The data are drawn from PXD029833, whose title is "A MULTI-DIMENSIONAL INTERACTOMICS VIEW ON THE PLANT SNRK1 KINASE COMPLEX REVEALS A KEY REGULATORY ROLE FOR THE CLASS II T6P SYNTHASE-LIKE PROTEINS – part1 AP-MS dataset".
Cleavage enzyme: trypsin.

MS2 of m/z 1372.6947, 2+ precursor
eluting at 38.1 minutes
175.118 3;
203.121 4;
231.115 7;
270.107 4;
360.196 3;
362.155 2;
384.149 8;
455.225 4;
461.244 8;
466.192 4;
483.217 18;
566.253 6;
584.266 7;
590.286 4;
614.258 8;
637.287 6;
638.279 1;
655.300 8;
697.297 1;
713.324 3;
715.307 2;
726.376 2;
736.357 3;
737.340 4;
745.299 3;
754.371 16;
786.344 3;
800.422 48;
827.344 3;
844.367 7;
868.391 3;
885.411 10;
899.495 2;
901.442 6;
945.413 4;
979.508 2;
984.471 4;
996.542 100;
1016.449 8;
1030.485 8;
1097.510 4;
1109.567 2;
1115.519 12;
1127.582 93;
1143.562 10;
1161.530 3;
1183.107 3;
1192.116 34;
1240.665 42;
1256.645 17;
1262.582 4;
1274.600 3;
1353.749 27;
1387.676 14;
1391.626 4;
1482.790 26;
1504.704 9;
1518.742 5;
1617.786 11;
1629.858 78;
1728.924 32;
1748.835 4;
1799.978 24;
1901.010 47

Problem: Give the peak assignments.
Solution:
175.118,y1 +R
360.196,y3 +GQ
461.244,y4 +T
590.286,y5 +E
800.422,y7 +PL
899.495,y8 +V
996.542,y9 +P
1127.582,y10 +M
1240.665,y11 +I
1353.749,y12 +L
1482.790,y13 +E
1629.858,y14 +F
1728.924,y15 +V
1799.978,y16 +A
1901.010,y17 +T
1192.116,y22++
231.115,b2 +MV
362.155,b3 +M
745.299,b7
844.367,b8 +V
945.413,b9 +T
1016.449,b10 +A
1115.519,b11 +V
1262.582,b12 +F
1391.626,b13 +E
1504.704,b14 +L
1617.786,b15 +I
1748.835,b16 +M
979.508,y9-NH3
1109.567,y10-H2O
1183.107,y22-H2O++
827.344,b8-NH3
1097.510,b11-H2O
203.121,a2
270.107,int(PGD)
384.149,int(PGDN)
483.217,int(PGDNV)
584.266,int(PGDNVT)

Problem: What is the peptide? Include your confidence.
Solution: MVMPGDNVTAVFELIMPVPLETGQR [99%]

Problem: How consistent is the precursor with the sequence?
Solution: Expected m/z 1372.6946; deviation 0.0 ppm.

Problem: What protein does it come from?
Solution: Elongation factor Tu, mitochondrial (TUFA, Q9ZT91), residues 410 to 434; it is shared, with other genes numbering 3.

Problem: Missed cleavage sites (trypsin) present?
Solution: None present.

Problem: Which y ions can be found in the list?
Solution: y1, y3, y4, y5, y7, y8, y9, y10, y11, y12, y13, y14, y15, y16, y17 and y22.